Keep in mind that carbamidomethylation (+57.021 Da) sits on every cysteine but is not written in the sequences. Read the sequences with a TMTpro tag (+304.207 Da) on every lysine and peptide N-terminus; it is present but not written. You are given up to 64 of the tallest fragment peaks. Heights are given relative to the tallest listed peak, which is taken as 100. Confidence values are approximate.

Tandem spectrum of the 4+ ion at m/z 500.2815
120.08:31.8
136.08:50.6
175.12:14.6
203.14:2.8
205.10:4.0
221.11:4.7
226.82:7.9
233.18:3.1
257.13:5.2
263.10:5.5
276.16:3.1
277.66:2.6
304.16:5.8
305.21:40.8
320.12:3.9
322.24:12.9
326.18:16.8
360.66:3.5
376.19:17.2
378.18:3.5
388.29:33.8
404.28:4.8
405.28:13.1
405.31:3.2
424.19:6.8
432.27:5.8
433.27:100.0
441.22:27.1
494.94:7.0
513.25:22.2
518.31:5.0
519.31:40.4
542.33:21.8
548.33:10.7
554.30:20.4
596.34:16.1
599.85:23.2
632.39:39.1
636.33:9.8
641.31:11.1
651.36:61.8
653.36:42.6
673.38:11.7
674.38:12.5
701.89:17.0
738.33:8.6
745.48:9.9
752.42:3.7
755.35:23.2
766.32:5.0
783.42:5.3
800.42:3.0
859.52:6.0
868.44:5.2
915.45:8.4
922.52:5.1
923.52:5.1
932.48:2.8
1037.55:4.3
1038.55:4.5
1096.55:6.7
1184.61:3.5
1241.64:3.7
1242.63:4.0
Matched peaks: 175.12 y1 +R, 304.16 y2 +E, 441.22 y3 +H, 221.11 y3 2+, 554.30 y4 +L, 277.66 y4 2+, 651.36 y5 +P, 326.18 y5 2+, 542.33 y6 2+ +K, 599.85 y7 2+ +D, 673.38 y8 2+ +F, 701.89 y9 2+ +G, 783.42 y10 2+ +Y, 433.27 b1 +Q, 596.34 b2 +Y, 653.36 b3 +G, 800.42 b4 +F, 915.45 b5 +D, 674.38 b6 2+ +K, 424.19 y3-NH3, 636.33 b3-NH3, 405.28 a1, 205.10 internal GF, 263.10 internal FD, 320.12 internal GFD, 548.33 internal DK, 752.42 internal GFDK, 120.08 immonium F, 136.08 immonium Y, 305.21 whole tag
Sequences that fit:
1. QYGFDKPLHER	99%
PTMs: only the fixed ones | Chemical formula: C79[13C]14H142N20[15N]4O24 | Taxon: Bdellovibrio bacteriovorus | Measured neutral mass: 1997.097 Da
Probably mixed in: VDLLNQHSNR, 3+, precursor 500.61. Ions: 376.19 y3, 513.25 y4, 519.31 b2, 632.39 b3, 641.31 y5, 745.48 b4, 755.35 y6, 859.52 b5, 868.44 y7, 1096.55 y9

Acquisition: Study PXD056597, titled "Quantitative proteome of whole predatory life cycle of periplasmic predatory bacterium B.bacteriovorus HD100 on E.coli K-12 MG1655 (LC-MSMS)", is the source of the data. The biological material was derived from Bdellovibrio bacteriovorus HD100. The proteins underwent trypsin digestion. The spectra were recorded on Orbitrap Fusion Lumos.